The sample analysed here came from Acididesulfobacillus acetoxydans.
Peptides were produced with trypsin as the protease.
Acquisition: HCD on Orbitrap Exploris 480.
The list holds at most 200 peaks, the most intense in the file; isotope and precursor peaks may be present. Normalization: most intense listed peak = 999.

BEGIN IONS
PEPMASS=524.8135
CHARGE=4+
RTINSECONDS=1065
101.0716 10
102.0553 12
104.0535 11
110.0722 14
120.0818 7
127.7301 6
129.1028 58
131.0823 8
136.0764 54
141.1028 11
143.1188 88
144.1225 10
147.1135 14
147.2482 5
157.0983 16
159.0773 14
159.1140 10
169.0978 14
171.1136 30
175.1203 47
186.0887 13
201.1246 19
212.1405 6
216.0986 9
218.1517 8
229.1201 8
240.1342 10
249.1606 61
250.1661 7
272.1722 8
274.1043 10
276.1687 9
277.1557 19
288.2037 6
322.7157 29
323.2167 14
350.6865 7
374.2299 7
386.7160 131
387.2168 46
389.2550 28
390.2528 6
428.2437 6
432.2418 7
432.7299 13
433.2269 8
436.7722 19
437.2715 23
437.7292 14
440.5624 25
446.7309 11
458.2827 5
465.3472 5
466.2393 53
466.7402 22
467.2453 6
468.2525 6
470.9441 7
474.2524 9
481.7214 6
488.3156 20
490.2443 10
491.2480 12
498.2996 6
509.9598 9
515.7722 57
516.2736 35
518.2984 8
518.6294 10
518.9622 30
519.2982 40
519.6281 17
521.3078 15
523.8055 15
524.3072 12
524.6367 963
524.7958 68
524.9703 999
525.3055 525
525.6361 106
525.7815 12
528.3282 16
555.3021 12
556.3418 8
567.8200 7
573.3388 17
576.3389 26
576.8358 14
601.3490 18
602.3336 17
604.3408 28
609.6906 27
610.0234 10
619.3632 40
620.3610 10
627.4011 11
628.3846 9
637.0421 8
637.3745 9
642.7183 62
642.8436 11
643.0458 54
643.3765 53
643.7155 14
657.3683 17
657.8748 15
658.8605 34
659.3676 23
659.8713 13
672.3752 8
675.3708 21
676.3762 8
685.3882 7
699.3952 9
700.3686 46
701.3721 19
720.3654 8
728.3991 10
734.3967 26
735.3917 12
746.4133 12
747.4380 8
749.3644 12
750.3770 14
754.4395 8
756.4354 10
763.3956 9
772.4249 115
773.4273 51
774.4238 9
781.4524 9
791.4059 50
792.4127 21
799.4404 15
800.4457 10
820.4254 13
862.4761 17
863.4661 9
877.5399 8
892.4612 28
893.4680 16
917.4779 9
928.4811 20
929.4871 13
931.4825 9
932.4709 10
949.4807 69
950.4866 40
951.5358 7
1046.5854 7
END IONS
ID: GIVLREPSVVAIDKTTNKR (confidence 0.99)
Mods: none | Elemental formula: C91H162N28O28 | Explained intensity: 8% | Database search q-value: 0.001 | Protein: Cell shape-determining protein MreB (mreB, A0A8S0W6C3) | Protein positions: 44-62 | Species: Acididesulfobacillus acetoxydans | Neutral mass: 2095.225 Da | Stretches of unproven order: G1-I2, L4-V9, A11-I12, T16-K18
Peak assignments: 102.0553 imm. E, 143.1188 a2, 144.1225 a2 M+1, 171.1136 b2, 175.1203 y1, 374.2299 y6²⁺, 518.2984 y4, 573.3388 y10²⁺, 601.3490 y5-H2O, 602.3336 y5-NH3, 609.6906 y16³⁺, 610.0234 y16³⁺ M+1, 619.3632 y5, 620.3610 y5 M+1, 642.7183 y17³⁺, 747.4380 y6, 781.4524 b15-NH3²⁺, 862.4761 y7, 1046.5854 y9
Likely co-fragmented peptide: YLPALASGEK/2 at m/z 524.79, with 147.1135 y1, 277.1557 b2, 491.2480 y5, 675.3708 y7, 772.4249 y8, 773.4273 b8